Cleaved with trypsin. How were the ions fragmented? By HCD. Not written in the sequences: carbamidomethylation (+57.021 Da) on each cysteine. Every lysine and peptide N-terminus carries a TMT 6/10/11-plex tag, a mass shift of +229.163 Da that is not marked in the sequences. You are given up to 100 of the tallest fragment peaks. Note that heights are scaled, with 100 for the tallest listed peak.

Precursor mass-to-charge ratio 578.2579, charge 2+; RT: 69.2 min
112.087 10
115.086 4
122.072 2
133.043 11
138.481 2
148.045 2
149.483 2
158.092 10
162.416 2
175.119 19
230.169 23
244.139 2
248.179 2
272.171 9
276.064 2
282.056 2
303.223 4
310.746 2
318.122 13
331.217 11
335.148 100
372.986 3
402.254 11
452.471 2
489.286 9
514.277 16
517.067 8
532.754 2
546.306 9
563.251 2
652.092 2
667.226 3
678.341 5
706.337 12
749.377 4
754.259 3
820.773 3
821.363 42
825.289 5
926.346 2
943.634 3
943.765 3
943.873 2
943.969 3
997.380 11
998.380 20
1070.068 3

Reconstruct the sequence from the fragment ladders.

The precursor m/z of 578.2579 at charge 2+ translates to a neutral mass of 1154.501 Da.

y series, C-terminal end first, starting from the mass of water plus a proton (19.018):
y1 175.119: +156.101 = R
y2 335.148: +160.029 = C(+57.02)
y? 667.226: +332.078 = a gap, not read here
y? 754.259: +87.033 = S
y? 825.289: +71.030 = A
From the final y ion to the full peptide (MH+): 330.22 = T with the terminal +229.16

Stepping through the b ions from the N-terminus, beginning from a proton (1.007):
b1 331.217: +330.210 = T with the terminal +229.16
b2 402.254: +71.037 = A
b3 489.286: +87.032 = S
b4 546.306: +57.020 = G
b5 706.337: +160.031 = C(+57.02)
b6 821.363: +115.026 = D
From the final b ion to the full peptide (MH+, water subtracted): 316.13 = perhaps C(+57.02) + R (order unknown)

The matched peptide reads TASGCDCR and has a calculated mass of 1154.501 Da.

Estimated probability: 99%
Labelled peaks:
  112.09 immonium R-NH3
  133.04 immonium C(cam)
  158.09 y1-NH3
  175.12 y1
  230.17 whole tag
  276.06 internal CD
  303.22 a1
  318.12 y2-NH3
  331.22 b1
  335.15 y2
  402.25 b2
  489.29 b3
  546.31 b4
  667.23 y5
  678.34 a5
  706.34 b5
  754.26 y6
  821.36 b6
  825.29 y7